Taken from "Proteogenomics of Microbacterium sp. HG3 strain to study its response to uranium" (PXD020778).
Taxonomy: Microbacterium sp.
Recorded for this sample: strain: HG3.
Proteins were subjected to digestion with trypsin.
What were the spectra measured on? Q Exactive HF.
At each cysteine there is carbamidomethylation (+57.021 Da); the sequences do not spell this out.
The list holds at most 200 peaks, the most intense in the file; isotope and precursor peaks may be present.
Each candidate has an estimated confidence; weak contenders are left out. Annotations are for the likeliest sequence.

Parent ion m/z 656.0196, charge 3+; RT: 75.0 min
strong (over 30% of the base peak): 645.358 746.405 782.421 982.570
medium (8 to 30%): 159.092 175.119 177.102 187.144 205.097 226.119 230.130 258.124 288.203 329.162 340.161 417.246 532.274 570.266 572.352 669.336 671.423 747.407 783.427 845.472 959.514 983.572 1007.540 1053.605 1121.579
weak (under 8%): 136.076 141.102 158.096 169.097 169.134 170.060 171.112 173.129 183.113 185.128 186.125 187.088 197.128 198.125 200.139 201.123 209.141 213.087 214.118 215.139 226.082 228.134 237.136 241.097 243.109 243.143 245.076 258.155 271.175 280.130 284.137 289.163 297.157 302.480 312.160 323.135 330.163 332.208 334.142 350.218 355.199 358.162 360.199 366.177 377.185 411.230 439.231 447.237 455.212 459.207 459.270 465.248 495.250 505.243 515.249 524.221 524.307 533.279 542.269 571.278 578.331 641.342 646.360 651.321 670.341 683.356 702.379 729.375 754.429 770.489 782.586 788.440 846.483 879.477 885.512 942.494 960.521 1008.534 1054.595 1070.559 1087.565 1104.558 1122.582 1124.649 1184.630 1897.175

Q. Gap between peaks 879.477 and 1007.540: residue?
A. The distance between the peaks is 128.063, which fits the residue mass of glutamine (Q), 128.059.

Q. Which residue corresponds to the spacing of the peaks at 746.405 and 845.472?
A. The peaks are 99.067 apart, matching valine (V) with residue mass 99.068.

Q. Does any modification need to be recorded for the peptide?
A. No, none.

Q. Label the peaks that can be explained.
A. 175.12 (y1), 288.20 (y2), 417.25 (y3), 532.27 (y4), 645.36 (y5), 746.41 (y6), 845.47 (y7), 959.51 (y8), 1184.63 (y10), 205.10 (b2), 334.14 (b3), 570.27 (b5), 669.34 (b6), 782.42 (b7), 879.48 (b8), 1007.54 (b9), 1121.58 (b10), 271.18 (y2-NH3), 515.25 (y4-NH3), 258.12 (y4-NH3^2), 729.38 (y6-NH3), 942.49 (y8-NH3), 1070.56 (y9-NH3), 187.09 (b2-H2O), 651.32 (b6-H2O), 1104.56 (b10-NH3), 177.10 (a2), 542.27 (a5), 641.34 (a6), 754.43 (a7), 173.13 (int VT-CO), 183.11 (int VT-H2O), 186.13 (int NV-CO), 187.14 (int TI-CO), 197.13 (int TI-H2O), 198.13 (int PQ-CO), 201.12 (int VT), 209.14 (int VH-CO), 214.12 (int NV), 215.14 (int TI), 226.12 (int PQ), 237.14 (int VH), 243.11 (int QN), 245.08 (int DE), 340.16 (int PQN), 350.22 (int HVL), 358.16 (int IDE), 366.18 (int EVH), 439.23 (int PQNV), 459.21 (int TIDE), 465.25 (int EVHV), 533.28 (y4+i), 646.36 (y5+i), 670.34 (b6+i), 747.41 (y6+i), 783.43 (b7+i), 960.52 (y8+i), 1122.58 (b10+i)

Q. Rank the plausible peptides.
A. GFEVHVLPQNVTIDEIR
Confidence: almost certain, 99%
Could also be: none

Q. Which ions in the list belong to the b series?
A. b2, b3, b5, b6, b7, b8, b9 and b10.